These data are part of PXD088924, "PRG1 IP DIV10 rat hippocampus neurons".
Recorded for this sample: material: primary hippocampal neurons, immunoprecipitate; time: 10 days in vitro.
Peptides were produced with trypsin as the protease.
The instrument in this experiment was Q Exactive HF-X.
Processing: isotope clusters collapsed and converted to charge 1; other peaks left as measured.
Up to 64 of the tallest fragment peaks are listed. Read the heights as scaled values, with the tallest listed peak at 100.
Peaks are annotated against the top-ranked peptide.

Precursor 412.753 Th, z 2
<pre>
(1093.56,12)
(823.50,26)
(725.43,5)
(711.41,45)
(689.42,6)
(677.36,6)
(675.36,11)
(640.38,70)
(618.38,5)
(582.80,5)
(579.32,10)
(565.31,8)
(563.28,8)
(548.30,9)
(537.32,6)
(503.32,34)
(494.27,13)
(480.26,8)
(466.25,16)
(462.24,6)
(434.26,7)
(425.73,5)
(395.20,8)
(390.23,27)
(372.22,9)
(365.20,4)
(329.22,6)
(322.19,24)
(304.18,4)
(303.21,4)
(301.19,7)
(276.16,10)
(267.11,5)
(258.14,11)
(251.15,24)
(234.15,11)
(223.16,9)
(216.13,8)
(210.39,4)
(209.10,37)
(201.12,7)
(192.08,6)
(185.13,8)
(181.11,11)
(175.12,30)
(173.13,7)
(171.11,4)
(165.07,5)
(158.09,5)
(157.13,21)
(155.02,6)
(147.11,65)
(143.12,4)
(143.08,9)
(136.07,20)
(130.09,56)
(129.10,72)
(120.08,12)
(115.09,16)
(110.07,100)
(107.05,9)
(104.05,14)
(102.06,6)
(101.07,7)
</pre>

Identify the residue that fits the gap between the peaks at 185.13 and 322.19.
Gap: 137.06 | Match: histidine (H) | Residue mass: 137.06

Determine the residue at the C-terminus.
Lysine, K.

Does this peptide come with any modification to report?
No.

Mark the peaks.
| m/z | ion |
|---|---|
| 147.11 | y1 |
| 303.21 | y3 |
| 390.23 | y4 |
| 503.32 | y5 |
| 640.38 | y6 |
| 711.41 | y7 |
| 185.13 | b2 |
| 322.19 | b3 |
| 579.32 | b6 |
| 129.10 | y1-H2O |
| 130.09 | y1-NH3 |
| 304.18 | b3-H2O |
| 157.13 | a2 |
| 173.13 | int LS-CO |
| 181.11 | int AH-CO |
| 201.12 | int LS |
| 209.10 | int AH |
| 223.16 | int HL-CO |
| 251.15 | int HL |
| 395.20 | int HLSG |
| 110.07 | Imm-H |

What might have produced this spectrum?
IAHLSGVK (confidence 0.99)

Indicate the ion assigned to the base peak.
The ion at m/z 110.07 is Imm-H, corresponding to the immonium ion of histidine.